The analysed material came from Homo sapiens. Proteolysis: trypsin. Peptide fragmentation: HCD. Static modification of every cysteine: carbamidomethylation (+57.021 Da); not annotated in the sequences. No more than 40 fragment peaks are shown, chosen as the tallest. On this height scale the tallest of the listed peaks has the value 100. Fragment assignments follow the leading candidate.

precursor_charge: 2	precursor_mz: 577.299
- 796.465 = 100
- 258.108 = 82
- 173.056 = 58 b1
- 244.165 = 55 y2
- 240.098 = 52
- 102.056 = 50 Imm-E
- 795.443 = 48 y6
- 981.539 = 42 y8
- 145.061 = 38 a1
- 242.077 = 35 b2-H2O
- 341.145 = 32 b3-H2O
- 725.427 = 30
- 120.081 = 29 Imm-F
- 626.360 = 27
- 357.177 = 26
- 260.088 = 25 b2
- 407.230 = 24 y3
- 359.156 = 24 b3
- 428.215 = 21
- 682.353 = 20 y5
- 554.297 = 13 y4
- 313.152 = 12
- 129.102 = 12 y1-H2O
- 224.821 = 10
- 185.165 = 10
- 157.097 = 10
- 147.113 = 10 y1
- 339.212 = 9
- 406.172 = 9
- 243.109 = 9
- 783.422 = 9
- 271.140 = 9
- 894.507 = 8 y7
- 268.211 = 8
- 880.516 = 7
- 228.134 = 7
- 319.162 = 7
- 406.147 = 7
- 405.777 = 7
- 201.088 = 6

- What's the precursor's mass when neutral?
  1152.583 Da, calculated as (m/z − 1.00728) × 2.

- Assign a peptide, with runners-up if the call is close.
  [+43.0058]-ESVLQFYPK
ID confidence: 99%

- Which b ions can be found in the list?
  b1, b2 and b3.

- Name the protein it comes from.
  SUMO-activating enzyme subunit 2 (UBA2, Q9UBT2), residues 78 to 86.

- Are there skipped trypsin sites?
  The peptide contains none.

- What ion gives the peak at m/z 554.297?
  m/z 554.297 = y4; the last 4 residues (FYPK), charge 1+.